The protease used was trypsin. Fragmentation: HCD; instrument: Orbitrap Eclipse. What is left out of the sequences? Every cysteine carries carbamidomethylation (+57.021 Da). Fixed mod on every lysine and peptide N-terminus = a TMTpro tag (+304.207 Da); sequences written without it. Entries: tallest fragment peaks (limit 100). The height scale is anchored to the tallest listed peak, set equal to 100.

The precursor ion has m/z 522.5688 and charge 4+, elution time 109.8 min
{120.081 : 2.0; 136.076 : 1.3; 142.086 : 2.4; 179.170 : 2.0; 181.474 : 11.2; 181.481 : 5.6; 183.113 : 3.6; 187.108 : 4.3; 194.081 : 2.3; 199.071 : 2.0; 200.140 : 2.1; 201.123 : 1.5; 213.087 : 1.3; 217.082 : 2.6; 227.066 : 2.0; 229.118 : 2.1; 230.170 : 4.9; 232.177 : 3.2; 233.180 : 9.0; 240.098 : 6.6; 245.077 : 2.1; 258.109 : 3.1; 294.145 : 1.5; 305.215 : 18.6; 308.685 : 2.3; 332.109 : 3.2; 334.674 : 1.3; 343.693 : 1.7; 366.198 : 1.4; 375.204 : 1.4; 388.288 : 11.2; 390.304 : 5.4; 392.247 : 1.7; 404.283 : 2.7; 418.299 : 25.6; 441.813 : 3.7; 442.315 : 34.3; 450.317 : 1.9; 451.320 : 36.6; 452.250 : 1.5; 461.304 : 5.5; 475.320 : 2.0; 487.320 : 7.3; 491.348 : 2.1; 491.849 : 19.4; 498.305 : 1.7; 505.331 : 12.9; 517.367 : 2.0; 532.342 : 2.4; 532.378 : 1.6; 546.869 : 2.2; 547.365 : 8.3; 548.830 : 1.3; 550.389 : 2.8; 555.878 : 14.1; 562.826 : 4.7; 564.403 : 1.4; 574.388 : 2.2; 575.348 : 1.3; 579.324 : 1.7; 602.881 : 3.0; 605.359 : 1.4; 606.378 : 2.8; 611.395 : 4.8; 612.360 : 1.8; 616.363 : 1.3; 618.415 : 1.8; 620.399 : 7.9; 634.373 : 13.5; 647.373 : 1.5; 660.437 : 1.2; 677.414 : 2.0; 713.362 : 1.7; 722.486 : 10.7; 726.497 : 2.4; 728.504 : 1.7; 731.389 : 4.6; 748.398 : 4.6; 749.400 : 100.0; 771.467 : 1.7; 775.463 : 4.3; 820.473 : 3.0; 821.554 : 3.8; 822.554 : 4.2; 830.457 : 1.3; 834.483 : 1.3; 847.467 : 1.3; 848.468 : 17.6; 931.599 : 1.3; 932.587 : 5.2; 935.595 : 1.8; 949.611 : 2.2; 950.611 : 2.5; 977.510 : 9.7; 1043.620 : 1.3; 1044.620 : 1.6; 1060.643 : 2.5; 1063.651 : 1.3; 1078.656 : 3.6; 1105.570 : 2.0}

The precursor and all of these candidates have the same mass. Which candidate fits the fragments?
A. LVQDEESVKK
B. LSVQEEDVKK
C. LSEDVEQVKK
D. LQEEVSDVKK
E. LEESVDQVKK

Answer: C
Matching the b and y ions to the spectrum gives 6 for A, 6 for B, 12 for C, 6 for D and 7 for E.

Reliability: near certain
Annotation: 749.400 b4+, 451.320 y1+, 442.315 y2++, 418.299 b1+, 491.849 y3++, 305.215 intact tag, 848.468 b5+, 555.878 y4++, 634.373 b3+, 505.331 b2+, 977.510 b6+, 547.365 y4-NH3++, 620.399 y5++, 487.320 b2-H2O+, 240.098 int(EQ-H2O), 390.304 a1+, 611.395 y5-H2O++, 731.389 b4-H2O+, 332.109 int(SED), 258.109 int(EQ), 820.473 a5+, 606.378 a3+, 217.082 int(SE), 229.118 int(VE), 245.077 int(ED), 1105.570 b7+, 199.071 int(SE-H2O), 227.066 int(ED-H2O), 532.378 int(VK), 201.123 int(VE-CO), 616.363 b3-H2O+, 830.457 b5-H2O+, 660.437 int(QVK)